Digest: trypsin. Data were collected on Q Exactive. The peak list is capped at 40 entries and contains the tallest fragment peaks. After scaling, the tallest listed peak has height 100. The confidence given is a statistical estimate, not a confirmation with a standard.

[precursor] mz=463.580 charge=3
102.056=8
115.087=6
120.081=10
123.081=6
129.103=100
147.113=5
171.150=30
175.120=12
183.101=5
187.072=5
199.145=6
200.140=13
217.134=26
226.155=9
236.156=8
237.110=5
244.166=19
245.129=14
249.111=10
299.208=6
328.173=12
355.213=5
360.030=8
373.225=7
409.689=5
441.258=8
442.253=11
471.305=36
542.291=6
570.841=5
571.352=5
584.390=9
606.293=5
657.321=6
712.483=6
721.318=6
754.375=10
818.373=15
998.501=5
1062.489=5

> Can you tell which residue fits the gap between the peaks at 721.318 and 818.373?
The step is 97.055; proline (P) has residue mass 97.053 and matches it.

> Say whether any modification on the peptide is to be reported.
Yes. Present: oxidation on M10.

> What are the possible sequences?
- VVKPFPDNTM[+15.9949]PK - 99%

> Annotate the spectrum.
{"y_1-H2O": 129.103, "a_2": 171.150, "y_2": 244.166, "y_7": 818.373, "F immonium": 120.081, "y_7-CH4SO": 754.375, "y_2-H2O": 226.155, "int KPF": 373.225, "b_2": 199.145, "y_6-CH4SO": 657.321, "y_5-CH4SO": 542.291, "y_6": 721.318, "y_9-CH4SO": 998.501, "b_5": 571.352, "y_5": 606.293, "y_1": 147.113, "y_7++": 409.689, "y_9": 1062.489}

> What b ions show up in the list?
b2 and b5.

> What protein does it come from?
Putative dihem cytochrome c (NITMOv2_3642, A0A0K2GGR8), residues 395 to 406.

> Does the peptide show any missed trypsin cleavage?
None.

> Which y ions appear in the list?
y1, y2, y5, y6, y7 and y9.